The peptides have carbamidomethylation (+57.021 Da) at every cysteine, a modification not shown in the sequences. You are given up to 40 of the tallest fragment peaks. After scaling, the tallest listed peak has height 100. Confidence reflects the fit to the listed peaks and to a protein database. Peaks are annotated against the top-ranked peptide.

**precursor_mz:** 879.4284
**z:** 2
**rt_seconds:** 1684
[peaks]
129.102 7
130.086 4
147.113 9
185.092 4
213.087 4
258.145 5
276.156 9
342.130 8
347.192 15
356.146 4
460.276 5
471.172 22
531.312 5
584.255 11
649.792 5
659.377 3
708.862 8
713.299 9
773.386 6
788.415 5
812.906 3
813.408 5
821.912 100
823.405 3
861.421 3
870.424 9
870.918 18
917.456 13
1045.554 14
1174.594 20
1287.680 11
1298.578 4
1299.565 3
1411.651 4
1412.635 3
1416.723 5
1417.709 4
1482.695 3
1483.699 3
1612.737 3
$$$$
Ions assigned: y1 (147.11), y2 (276.16), y3 (347.19), y4 (460.28), y5 (531.31), y6 (659.38), y7 (788.42), y8 (917.46), y9 (1045.55), y10 (1174.59), y11 (1287.68), y12 (1416.72), y12++ (708.86), y13++ (773.39), y14++ (821.91), b2 (213.09), b3 (342.13), b4 (471.17), b5 (584.26), b6 (713.30), b11 (1298.58), b11++ (649.79), b12 (1411.65), b13 (1482.70), y1-H2O (129.10), y1-NH3 (130.09), y2-H2O (258.15), y14-H2O++ (812.91), a2 (185.09), parent-H2O++ (870.42), parent-NH3++ (870.92), int PEE (356.15), y14-H2O++ isotope (813.41), b13 isotope (1483.70)
Interpretation: DPEEIEKEEQALAEK (99%)
PTMs: none; Formula: C74H120N18O31; Theoretical neutral mass: 1756.8367 Da; Precursor mass error: +3.2 ppm; Cleavages seen: 14 of 14; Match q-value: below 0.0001; Order not fixed by the main ion series: none

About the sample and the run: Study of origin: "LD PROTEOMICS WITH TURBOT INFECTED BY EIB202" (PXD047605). organism=Scophthalmus maximus. The sample: material: liver lipid droplets; time: 48 hours post-injection; treatment: PBS injection (control). Cleaved with trypsin. The fragmentation method was HCD, and the measurements were made on Q Exactive HF.